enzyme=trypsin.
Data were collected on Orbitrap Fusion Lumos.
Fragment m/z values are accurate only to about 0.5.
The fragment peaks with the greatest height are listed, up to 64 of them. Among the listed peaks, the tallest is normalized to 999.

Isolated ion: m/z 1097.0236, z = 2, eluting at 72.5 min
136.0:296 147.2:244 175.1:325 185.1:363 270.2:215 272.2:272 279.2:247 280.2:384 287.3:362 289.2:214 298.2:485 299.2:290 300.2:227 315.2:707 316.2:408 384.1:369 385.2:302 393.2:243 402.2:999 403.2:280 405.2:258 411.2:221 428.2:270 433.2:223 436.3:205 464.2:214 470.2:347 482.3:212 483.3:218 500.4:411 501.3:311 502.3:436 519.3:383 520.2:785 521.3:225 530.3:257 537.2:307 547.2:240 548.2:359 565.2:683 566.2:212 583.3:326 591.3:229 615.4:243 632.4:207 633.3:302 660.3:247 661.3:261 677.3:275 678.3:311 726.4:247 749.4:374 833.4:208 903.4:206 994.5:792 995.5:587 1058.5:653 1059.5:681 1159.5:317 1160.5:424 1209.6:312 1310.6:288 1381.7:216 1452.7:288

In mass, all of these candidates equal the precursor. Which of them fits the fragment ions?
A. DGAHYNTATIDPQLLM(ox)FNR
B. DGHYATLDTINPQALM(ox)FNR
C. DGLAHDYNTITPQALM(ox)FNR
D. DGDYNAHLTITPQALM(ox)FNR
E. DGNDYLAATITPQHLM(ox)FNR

Option E, DGNDYLAATITPQHLM(ox)FNR.

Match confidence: firm
Fragment matches: y1 = 175.1 | y2 = 289.2 | y3 = 436.3 | y4 = 583.3 | y6 = 833.4 | y8 = 1058.5 | y9 = 1159.5 | b3 = 287.3 | b4 = 402.2 | b5 = 565.2 | b6 = 678.3 | b7 = 749.4 | y2-NH3 = 272.2 | b3-NH3 = 270.2 | b4-H2O = 384.1 | b5-H2O = 547.2 | b5-NH3 = 548.2 | b6-H2O = 660.3 | b6-NH3 = 661.3 | b9-H2O = 903.4 | a5 = 537.2 | Y immonium = 136.0 | b4 13C = 403.2 | b5 13C = 566.2